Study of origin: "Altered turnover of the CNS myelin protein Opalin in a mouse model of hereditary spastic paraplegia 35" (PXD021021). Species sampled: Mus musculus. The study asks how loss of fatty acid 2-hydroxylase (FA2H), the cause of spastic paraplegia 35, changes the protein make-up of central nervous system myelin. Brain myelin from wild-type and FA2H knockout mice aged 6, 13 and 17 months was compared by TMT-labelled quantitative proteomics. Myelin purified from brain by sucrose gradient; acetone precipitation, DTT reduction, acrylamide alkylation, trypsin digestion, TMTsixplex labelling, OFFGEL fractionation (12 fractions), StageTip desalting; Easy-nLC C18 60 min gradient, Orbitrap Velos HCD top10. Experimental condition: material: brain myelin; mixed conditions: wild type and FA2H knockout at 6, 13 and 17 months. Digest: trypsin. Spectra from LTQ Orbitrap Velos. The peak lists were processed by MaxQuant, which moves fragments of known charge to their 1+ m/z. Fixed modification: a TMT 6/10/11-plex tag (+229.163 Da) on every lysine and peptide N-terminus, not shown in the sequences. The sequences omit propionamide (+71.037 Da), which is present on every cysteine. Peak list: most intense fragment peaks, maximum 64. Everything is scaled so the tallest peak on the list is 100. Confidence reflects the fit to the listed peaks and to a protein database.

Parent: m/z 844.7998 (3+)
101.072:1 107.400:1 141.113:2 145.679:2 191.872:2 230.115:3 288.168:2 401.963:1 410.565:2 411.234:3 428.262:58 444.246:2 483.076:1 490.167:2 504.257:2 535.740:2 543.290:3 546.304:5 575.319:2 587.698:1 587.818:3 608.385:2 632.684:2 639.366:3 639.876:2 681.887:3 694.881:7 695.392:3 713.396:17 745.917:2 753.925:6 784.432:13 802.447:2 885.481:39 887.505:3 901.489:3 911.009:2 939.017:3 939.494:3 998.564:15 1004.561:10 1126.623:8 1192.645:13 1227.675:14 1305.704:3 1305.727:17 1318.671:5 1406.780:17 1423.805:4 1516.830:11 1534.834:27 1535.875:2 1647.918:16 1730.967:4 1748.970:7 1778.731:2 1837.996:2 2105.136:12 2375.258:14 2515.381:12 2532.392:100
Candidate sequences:
- KACGDSTLTQITAGLDPVGR	very high, 99%
Calculated mass: 2531.3783 Da
Intensity explained: 82%
Taxon: Mus musculus
Neutral mass: 2531.378 Da
Fragment assignments: 428.262 (y4), 543.290 (y5), 713.396 (y7), 784.432 (y8), 885.481 (y9), 998.564 (y10), 1126.623 (y11), 1227.675 (y12), 1004.561 (b5), 546.304 (b6^2+), 1192.645 (b7), 1305.727 (b8), 1406.780 (b9), 1534.834 (b10), 1647.918 (b11), 1748.970 (b12), 939.017 (b14^2+), 2105.136 (b16), 411.234 (y4-17), 695.392 (y7-18), 1423.805 (y14-18), 587.818 (b7-18^2+), 694.881 (b9-18^2+), 1516.830 (b10-18), 1730.967 (b12-18), 2532.392 (precursor), 230.115 (int TQ), 444.246 (int TLTQ), 101.072 (imm Q)